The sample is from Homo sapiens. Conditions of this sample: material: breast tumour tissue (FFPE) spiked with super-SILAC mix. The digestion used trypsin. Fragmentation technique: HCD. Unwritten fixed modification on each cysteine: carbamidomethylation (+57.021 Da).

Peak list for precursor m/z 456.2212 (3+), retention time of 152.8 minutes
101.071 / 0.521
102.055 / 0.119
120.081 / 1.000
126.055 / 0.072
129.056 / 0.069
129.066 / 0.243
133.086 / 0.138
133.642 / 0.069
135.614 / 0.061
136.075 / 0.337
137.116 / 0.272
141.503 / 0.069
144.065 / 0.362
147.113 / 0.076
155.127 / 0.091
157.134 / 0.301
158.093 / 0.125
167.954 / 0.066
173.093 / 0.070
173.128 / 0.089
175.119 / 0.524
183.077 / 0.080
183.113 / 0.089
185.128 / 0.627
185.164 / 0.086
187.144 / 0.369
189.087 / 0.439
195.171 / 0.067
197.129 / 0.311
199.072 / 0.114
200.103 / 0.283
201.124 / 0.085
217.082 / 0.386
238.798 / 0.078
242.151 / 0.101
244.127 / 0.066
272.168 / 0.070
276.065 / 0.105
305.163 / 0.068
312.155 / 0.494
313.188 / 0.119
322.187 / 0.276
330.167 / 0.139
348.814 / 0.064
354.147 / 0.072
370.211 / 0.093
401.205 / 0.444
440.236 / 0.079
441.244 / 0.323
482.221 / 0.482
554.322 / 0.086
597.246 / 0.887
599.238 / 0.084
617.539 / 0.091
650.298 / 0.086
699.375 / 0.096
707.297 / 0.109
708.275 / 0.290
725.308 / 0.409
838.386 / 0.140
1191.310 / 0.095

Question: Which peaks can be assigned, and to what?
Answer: {"imm(Q)": 101.071, "imm(F)": 120.081, "internal LA-CO": 157.134, "y1-NH3": 158.093, "y1": 175.119, "internal LA": 185.128, "a2": 189.087, "b2-H2O": 199.072, "internal AQ": 200.103, "b2": 217.082, "internal QL": 242.151, "internal DC": 276.065, "y2-NH3": 305.163, "b3-H2O": 312.155, "internal LAQ": 313.188, "y2": 322.187, "b3": 330.167, "y5-H2O²⁺": 354.147, "internal QLQ": 370.211, "b4": 401.205, "internal AQLQ": 441.244, "y3": 482.221, "y4": 597.246, "y5-H2O": 707.297, "y5-NH3": 708.275, "y5": 725.308, "y6": 838.386}

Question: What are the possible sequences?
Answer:
1. DTLAQLQDCFR (confidence 99%)

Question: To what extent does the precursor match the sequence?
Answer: The calculated m/z equals 456.2188; accordingly, the error equals +5.2 ppm.

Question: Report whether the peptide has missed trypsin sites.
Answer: No missed sites.

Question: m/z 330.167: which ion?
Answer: Identity of m/z 330.167: b3 - the first 3 residues (DTL), charge 1+.